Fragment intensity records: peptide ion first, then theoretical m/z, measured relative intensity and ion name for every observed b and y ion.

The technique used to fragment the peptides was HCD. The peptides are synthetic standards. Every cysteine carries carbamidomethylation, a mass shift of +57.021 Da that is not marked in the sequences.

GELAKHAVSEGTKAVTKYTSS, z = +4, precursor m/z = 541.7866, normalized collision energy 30
106.050,62.8% = y1|187.071,51.2% = b2|193.082,18.6% = y2|294.130,4.7% = y3|300.155,14.0% = b3
318.677,14.0% = b6++|354.195,27.9% = b7++|371.193,4.7% = b4|403.730,20.9% = b8++|447.246,2.3% = b9++
457.193,4.7% = y4|460.581,9.3% = b14+++|492.772,7.0% = y9++|493.604,9.3% = b15+++|510.267,7.0% = y15+++
511.767,9.3% = b10++|527.286,7.0% = b16+++|540.278,11.6% = b11++|543.295,4.7% = y10++|555.953,14.0% = y16+++
571.806,14.0% = y11++|585.288,16.3% = y5|590.801,9.3% = b12++|598.651,20.9% = y17+++|622.330,34.9% = y18+++
636.328,18.6% = y12++|654.849,14.0% = b13++|658.021,14.0% = b19+++|660.025,100.0% = y19+++|679.844,65.1% = y13++
686.336,37.2% = y6|687.032,18.6% = b20+++|690.367,11.6% = b14++|707.383,20.9% = b7|729.378,14.0% = y14++
764.896,16.3% = y15++|785.404,23.3% = y7|790.426,7.0% = b16++|833.426,16.3% = y16++

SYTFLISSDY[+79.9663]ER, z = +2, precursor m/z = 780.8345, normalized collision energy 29
175.119,4.0% = y1|251.103,13.0% = b2|352.150,16.0% = b3|499.219,7.0% = b4|547.191,6.0% = y3
612.303,11.0% = b5|662.218,8.0% = y4|725.387,1.0% = b6|749.250,26.0% = y5|836.282,100.0% = y6
949.366,72.0% = y7|1062.450,36.0% = y8|1209.519,19.0% = y9|1310.566,12.0% = y10

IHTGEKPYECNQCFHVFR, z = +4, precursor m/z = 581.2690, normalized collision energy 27
175.119,4.0% = y1|251.150,38.0% = b2|279.661,3.0% = y4++|322.187,5.0% = y2|352.198,4.0% = b3
353.195,2.0% = y5++|382.208,6.0% = b7++|421.256,6.0% = y3|433.211,1.0% = y6++|486.554,1.0% = b12+++
538.262,4.0% = b5|552.906,13.0% = y12+++|554.261,2.0% = y8++|558.315,9.0% = y4|595.605,4.0% = y13+++
634.277,7.0% = y9++|634.607,1.0% = b15+++|657.626,15.0% = y15+++|665.298,1.0% = b11++|666.357,2.0% = b6
691.309,100.0% = y16+++|698.798,6.0% = y10++|705.383,5.0% = y5|736.995,4.0% = y17+++|780.330,2.0% = y11++
809.343,2.0% = b13++|828.856,19.0% = y12++|865.414,4.0% = y6|892.903,1.0% = y13++|1267.546,1.0% = y9